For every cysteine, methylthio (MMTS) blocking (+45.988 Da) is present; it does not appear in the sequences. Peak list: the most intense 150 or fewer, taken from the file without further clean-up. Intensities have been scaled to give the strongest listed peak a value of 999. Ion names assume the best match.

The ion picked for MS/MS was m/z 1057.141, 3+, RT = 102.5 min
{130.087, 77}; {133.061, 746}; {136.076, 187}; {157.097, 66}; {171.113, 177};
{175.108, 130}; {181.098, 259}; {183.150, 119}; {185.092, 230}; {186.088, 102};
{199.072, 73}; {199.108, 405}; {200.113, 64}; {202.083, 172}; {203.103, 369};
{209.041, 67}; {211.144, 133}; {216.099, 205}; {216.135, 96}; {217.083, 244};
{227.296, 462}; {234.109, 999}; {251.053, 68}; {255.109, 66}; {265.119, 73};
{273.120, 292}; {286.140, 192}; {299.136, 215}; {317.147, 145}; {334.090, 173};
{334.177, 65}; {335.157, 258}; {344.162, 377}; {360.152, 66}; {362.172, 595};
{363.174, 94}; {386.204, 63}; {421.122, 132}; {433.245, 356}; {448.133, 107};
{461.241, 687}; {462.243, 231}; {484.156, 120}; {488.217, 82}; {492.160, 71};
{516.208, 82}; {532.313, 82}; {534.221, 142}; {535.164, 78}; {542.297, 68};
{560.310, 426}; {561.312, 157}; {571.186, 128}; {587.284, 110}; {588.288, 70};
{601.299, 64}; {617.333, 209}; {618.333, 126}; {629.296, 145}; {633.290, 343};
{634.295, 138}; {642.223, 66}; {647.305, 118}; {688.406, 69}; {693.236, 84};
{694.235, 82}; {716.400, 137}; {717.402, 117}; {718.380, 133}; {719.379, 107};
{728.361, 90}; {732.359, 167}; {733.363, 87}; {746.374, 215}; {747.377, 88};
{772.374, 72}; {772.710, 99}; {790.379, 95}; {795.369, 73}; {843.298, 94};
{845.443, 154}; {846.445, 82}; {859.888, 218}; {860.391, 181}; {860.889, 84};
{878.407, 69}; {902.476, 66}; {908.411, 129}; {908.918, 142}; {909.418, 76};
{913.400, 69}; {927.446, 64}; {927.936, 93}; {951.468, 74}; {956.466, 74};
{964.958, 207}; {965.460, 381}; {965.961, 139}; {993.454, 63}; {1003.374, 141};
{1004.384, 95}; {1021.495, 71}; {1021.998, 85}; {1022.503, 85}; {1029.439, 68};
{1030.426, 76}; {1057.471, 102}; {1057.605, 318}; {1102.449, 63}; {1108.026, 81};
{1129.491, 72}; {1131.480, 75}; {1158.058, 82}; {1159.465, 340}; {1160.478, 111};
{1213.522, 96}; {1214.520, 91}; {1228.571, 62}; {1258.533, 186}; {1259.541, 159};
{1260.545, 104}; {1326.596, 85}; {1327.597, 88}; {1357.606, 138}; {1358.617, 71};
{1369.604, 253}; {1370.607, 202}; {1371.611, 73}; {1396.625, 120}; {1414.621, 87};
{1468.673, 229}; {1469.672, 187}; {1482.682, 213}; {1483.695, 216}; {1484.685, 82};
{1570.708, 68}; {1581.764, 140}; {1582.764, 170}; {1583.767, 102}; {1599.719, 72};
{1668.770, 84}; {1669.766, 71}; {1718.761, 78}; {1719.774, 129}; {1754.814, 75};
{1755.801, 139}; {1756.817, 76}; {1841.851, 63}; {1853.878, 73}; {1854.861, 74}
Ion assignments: 133.061 = y1 | 136.076 = Y immonium | 216.099 = y2-H2O | 217.083 = y2-NH3 | 234.109 = y2 | 255.109 = internal-SNA-H2O | 273.120 = internal-SNA | 286.140 = b3 | 317.147 = y3-H2O | 335.157 = y3 | 344.162 = internal-PTY-H2O | 360.152 = internal-SNAS | 362.172 = internal-PTY | 363.174 = internal-PTY isotope | 386.204 = internal-ISNA | 461.241 = internal-PTYV | 462.243 = internal-PTYV isotope | 484.156 = y4 | 560.310 = internal-PTYVV | 561.312 = internal-PTYVV isotope | 571.186 = y5 | 617.333 = internal-PTYVVG | 618.333 = internal-PTYVVG isotope | 629.296 = b6-H2O | 642.223 = y6 | 647.305 = b6 | 718.380 = a7 | 719.379 = a7 isotope | 728.361 = b7-H2O | 746.374 = b7 | 747.377 = b7 isotope | 843.298 = y8 | 845.443 = b8 | 846.445 = b8 isotope | 993.454 = b19-H2O++ | 1468.673 = b28++
Hits:
- GDIPTYVVGVNADAYSHDEPIISNASCTTN: 90%
PTMs: only the fixed ones; Molecular formula: C134H205N35O50S2; Calculated monoisotopic mass: 3168.4016 Da; Share of listed intensity explained: 36%; Bond coverage: 11 of 29; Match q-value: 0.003; Measured neutral mass: 3168.401 Da; Termini: one end was not made by the enzyme

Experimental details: The sample is from Arabidopsis thaliana. Proteins were proteolysed with trypsin. Fragmentation was carried out by HCD, with Orbitrap Exploris 480 as the instrument.